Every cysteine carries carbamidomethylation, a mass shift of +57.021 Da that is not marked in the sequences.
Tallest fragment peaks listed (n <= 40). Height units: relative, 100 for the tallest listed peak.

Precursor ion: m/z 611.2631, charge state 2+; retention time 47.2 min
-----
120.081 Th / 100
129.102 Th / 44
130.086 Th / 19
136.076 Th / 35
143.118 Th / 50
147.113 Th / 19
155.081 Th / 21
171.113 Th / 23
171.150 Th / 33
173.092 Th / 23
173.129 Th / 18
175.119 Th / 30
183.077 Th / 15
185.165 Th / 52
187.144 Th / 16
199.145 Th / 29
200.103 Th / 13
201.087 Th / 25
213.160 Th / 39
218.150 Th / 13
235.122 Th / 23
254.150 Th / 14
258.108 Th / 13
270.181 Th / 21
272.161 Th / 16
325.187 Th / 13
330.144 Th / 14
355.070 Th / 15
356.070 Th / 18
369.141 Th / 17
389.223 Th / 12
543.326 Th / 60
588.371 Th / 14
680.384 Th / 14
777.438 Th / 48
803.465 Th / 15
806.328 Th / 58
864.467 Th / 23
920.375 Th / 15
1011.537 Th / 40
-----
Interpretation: GIMNPENMCR
Assignment confidence: 0.90
Modifications: only the fixed ones
Error: +1.3 ppm
Matched intensity: 16%
Backbone bonds with an ion: 4 of 9
Neutral mass: 1220.512 Da
Stretches of unproven order: G1-I2, P5-C9
Ion assignments:
- 175.12: y1+ +R
- 806.33: y6+
- 920.38: y7+ +N
- 171.11: b2+ +GI
- 143.12: a2+

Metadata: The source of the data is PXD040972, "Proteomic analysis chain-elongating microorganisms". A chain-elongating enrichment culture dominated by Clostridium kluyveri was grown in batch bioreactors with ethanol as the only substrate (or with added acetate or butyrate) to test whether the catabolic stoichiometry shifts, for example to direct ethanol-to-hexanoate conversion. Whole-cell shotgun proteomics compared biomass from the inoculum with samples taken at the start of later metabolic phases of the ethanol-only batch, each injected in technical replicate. The sample: organism: Clostridium kluyveri-dominated enrichment culture; material: cell pellet; medium: mineral medium. The digestion used trypsin. MS instrument: Q Exactive | fragmentation: HCD.